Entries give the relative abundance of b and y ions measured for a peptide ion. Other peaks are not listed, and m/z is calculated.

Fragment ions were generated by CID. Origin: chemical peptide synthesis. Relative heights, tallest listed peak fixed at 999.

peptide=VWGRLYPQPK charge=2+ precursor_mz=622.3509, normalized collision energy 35
244.166	310	y2
286.155	30	b2
436.742	20	b7(2+)
451.266	20	y7(2+)
469.277	190	y4
479.777	20	y8(2+)
499.278	50	b4
500.772	40	b8(2+)
549.298	20	b9(2+)
572.817	100	y9(2+)
612.362	80	b5
632.340	20	y5
745.424	30	y6
775.425	440	b6
872.478	50	b7
901.525	20	y7
958.547	100	y8
1000.536	999	b8

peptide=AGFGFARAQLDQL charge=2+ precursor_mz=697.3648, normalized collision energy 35
260.160	51	y2
333.156	17	b4
354.185	68	b7(2+)
375.187	102	y3
453.733	51	b9(2+)
457.756	34	y8(2+)
480.224	102	b5
488.271	135	y4
510.275	51	b10(2+)
531.291	203	y9(2+)
551.261	68	b6
559.801	85	y10(2+)
567.788	254	b11(2+)
616.330	119	y5
631.817	999	b12(2+)
633.336	169	y11(2+)
661.846	152	y12(2+)
687.367	85	y6
707.362	102	b7
778.399	119	b8
843.468	85	y7
906.458	356	b9
914.505	135	y8
1019.542	390	b10
1061.574	51	y9
1118.595	51	y10
1134.569	237	b11

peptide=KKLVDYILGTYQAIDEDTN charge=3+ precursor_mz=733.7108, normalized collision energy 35
234.108	10	y2
292.692	10	b5(2+)
374.224	10	b6(2+)
430.766	200	b7(2+)
469.350	40	b4
478.178	20	y4
487.308	519	b8(2+)
515.818	60	b9(2+)
566.342	270	b10(2+)
584.377	40	b5
593.205	60	y5
647.874	140	b11(2+)
706.289	30	y6
711.903	300	b12(2+)
747.440	90	b6
777.326	30	y7
803.964	529	b14(2+)
860.524	90	b7
861.477	160	b15(2+)
905.385	40	y8
925.999	80	b16(2+)
973.608	20	b8
983.512	320	b17(2+)
1034.036	999	b18(2+)
1036.015	30	y18(2+)
1068.448	60	y9
1169.496	10	y10
1226.517	120	y11
1339.601	50	y12

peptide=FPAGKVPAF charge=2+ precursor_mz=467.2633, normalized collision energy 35
166.086	50	y1
245.128	130	b2
316.166	40	b3
334.176	100	y3
345.203	10	y7(2+)
349.205	10	b7(2+)
384.724	160	b8(2+)
393.729	999	y8(2+)
433.245	20	y4
501.282	20	b5
600.350	80	b6
618.361	110	y6
689.398	340	y7
768.440	90	b8
786.451	30	y8

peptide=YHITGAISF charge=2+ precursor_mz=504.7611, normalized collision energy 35
166.086	310	y1
253.118	669	y2
301.130	20	b2
366.202	120	y3
378.706	10	b7(2+)
414.214	60	b3
422.222	280	b8(2+)
494.261	30	y5
515.261	30	b4
595.309	50	y6
643.320	210	b6
708.393	10	y7
756.404	999	b7
843.436	549	b8

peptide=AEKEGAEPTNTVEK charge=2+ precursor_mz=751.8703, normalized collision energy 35
276.155	30	y2
329.182	40	b3
375.224	20	y3
458.225	240	b4
459.232	30	y8(2+)
476.271	40	y4
515.246	190	b5
586.283	120	b6
587.783	30	y11(2+)
590.314	40	y5
651.830	959	y12(2+)
678.818	50	b13(2+)
691.362	20	y6
715.326	400	b7
716.352	130	y13(2+)
788.415	999	y7
913.426	20	b9
917.457	330	y8
988.495	160	y9
1027.469	60	b10
1045.516	719	y10
1128.517	30	b11
1174.559	430	y11
1227.585	90	b12
1302.654	30	y12
1356.628	100	b13

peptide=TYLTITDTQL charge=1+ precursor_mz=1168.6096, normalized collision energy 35
361.208	22	y3
378.202	22	b3
476.235	11	y4
479.250	77	b4
577.283	230	y5
592.334	220	b5
690.367	132	y6
693.382	143	b6
791.415	143	y7
808.409	307	b7
904.499	143	y8
909.456	680	b8
1037.515	999	b9

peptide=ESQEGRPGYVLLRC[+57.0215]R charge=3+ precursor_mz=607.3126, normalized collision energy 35
302.671	32	y4(2+)
335.150	97	y2
359.213	32	y5(2+)
408.747	32	y6(2+)
474.183	161	b4
491.251	64	y3
502.725	97	b9(2+)
518.790	32	y8(2+)
531.205	64	b5
552.259	64	b10(2+)
567.316	773	y9(2+)
645.367	32	y10(2+)
665.344	999	b12(2+)
673.877	97	y11(2+)
687.306	97	b6
717.419	129	y5
738.399	129	y12(2+)
743.394	161	b13(2+)
784.358	32	b7
802.428	97	y13(2+)
816.487	64	y6
823.409	322	b14(2+)
845.944	32	y14(2+)
1004.443	32	b9

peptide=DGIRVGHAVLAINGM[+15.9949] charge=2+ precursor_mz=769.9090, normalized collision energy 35
223.075	50	y2
286.140	20	b3
337.118	190	y3
368.198	50	b7(2+)
403.717	130	b8(2+)
442.241	80	b4
450.202	140	y4
453.251	180	b9(2+)
471.247	20	y9(2+)
499.758	20	y10(2+)
509.793	420	b10(2+)
521.239	290	y5
541.309	80	b5
545.312	819	b11(2+)
549.292	50	y11(2+)
598.331	100	b6
601.854	390	b12(2+)
627.343	90	y12(2+)
634.323	350	y6
658.875	709	b13(2+)
683.885	160	y13(2+)
687.386	519	b14(2+)
712.396	999	y14(2+)
733.391	180	y7
735.390	220	b7
804.428	60	y8
806.427	330	b8
905.495	779	b9
941.487	80	y9
998.509	110	y10
1018.579	759	b10
1089.616	659	b11
1097.577	80	y11
1202.700	729	b12
1253.678	20	y12
1316.743	180	b13
1373.765	130	b14

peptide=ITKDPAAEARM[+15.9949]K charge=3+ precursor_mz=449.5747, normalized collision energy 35
147.113	30	y1
215.139	110	b2
229.634	40	b4(2+)
261.147	120	y4(2+)
294.148	20	y2
313.679	20	b6(2+)
325.668	30	y5(2+)
343.234	50	b3
349.198	30	b7(2+)
361.187	100	y6(2+)
396.705	50	y7(2+)
413.719	500	b8(2+)
458.261	230	b4
502.745	300	y9(2+)
521.286	100	y4
527.288	30	b10(2+)
555.314	30	b5
566.793	999	y10(2+)
600.806	130	b11(2+)
617.316	589	y11(2+)
626.351	40	b6
650.329	70	y5
697.388	20	b7
721.366	90	y6
792.403	20	y7
826.430	40	b8
889.456	100	y8
1004.483	20	y9

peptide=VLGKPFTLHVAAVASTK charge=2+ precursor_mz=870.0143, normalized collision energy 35
335.193	20	y3
398.276	40	b4
406.230	30	y4
505.298	20	y5
576.335	30	y6
617.869	30	b12(2+)
642.397	20	b6
647.372	60	y7
667.403	20	b13(2+)
671.380	140	y13(2+)
702.922	40	b14(2+)
735.427	70	y14(2+)
743.445	30	b7
746.441	70	y8
763.938	230	y15(2+)
796.962	40	b16(2+)
820.480	50	y16(2+)
856.529	60	b8
883.500	100	y9
993.588	30	b9
996.584	60	y10
1092.656	50	b10
1097.631	50	y11
1163.693	30	b11
1234.731	30	b12
1244.700	30	y12
1333.799	70	b13
1341.753	999	y13
1404.836	30	b14
1526.869	10	y15

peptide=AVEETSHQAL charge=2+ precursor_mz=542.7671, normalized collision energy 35
171.113	50	b2
203.139	30	y2
300.155	40	b3
331.198	20	y3
429.198	60	b4
441.701	90	b8(2+)
457.714	160	y8(2+)
468.257	180	y4
477.220	999	b9(2+)
507.249	30	y9(2+)
530.246	60	b5
555.289	70	y5
617.278	20	b6
656.336	140	y6
754.337	50	b7
785.379	100	y7
882.395	100	b8
914.421	190	y8
953.432	360	b9

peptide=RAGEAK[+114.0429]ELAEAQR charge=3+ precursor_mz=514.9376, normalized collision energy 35
175.119	30	y1
228.146	20	b2
243.127	30	b5(2+)
285.167	20	b3
287.651	10	y5(2+)
303.178	70	y2
344.193	40	y6(2+)
364.196	190	b6(2+)
374.215	270	y3
408.714	10	y7(2+)
414.210	200	b4
428.717	300	b7(2+)
485.247	969	b5
503.257	619	y4
520.778	270	b9(2+)
529.783	70	y8(2+)
565.302	60	y9(2+)
574.294	999	y5
585.299	110	b10(2+)
620.818	100	b11(2+)
629.823	20	y10(2+)
684.847	50	b12(2+)
687.378	460	y6
727.385	130	b6
816.421	230	y7
856.427	80	b7
969.511	10	b8

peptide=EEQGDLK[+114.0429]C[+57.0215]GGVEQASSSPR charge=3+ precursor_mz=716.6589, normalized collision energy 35
259.092	30	b2
272.172	160	y2
359.204	250	y3
366.685	50	y7(2+)
387.151	30	b3
431.207	90	y8(2+)
446.236	340	y4
457.714	20	b7(2+)
480.741	30	y9(2+)
509.252	20	y10(2+)
533.268	999	y5
537.762	80	y11(2+)
559.199	40	b5
604.305	659	y6
617.778	629	y12(2+)
644.285	90	b11(2+)
672.284	150	b6
708.807	10	b12(2+)
732.363	440	y7
738.847	430	y13(2+)
772.836	100	b13(2+)
795.389	400	y14(2+)
808.354	240	b14(2+)
851.870	50	b15(2+)
852.902	150	y15(2+)
861.406	500	y8
881.413	390	y16(2+)
895.386	60	b16(2+)
914.421	100	b7
938.903	90	b17(2+)
945.442	290	y17(2+)
960.474	40	y9
987.429	20	b18(2+)
1017.496	40	y10
1074.452	80	b8
1131.474	10	b9
1188.495	10	b10
1234.548	20	y12
1287.563	30	b11
1416.606	20	b12